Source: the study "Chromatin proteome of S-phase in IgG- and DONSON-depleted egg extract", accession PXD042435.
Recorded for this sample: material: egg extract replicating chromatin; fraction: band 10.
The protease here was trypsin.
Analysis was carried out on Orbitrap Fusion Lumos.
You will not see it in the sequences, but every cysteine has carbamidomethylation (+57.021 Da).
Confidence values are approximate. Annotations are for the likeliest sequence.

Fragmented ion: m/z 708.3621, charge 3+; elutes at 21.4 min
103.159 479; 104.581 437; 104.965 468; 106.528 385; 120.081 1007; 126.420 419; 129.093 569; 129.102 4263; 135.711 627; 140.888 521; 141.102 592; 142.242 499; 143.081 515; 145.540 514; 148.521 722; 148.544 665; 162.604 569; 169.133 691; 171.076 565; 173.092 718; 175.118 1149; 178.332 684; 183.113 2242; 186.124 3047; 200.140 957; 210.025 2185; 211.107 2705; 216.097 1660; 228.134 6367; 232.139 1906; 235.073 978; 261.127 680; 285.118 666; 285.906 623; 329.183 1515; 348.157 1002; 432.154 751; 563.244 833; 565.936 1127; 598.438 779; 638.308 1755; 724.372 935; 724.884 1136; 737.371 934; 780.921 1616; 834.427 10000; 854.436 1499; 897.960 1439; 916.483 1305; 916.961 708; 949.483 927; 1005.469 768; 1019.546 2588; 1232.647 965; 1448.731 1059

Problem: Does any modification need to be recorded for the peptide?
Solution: Yes, record oxidation on M5.

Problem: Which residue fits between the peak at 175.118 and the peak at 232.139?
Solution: The gap comes to 57.021. The residue that fits is glycine (G), residue mass 57.021.

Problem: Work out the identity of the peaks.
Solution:
175.118,y1 +R
232.139,y2 +G
638.308,y5 +CFV
737.371,y6 +V
834.427,y7 +P
1019.546,y9 +GK
1232.647,y11 +NV
724.372,y13 2+ +SQ
780.921,y14 2+ +L
854.436,y15 2+ +M[Oxidation]
897.960,y16 2+ +S
228.134,b2 +IN
329.183,b3 +T
563.244,b5 +SM[Oxidation]
1005.469,b9
211.107,b2-NH3
200.140,a2
186.124,int(GK)
216.097,int(NT)
235.073,int(SM[Oxidation])
261.127,int(M[Oxidation]L)
348.157,int(SM[Oxidation]L)
120.081,immonium F

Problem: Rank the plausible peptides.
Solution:
  INTSM[Oxidation]LSQNVGKPVCFVGR (prob. 0.99)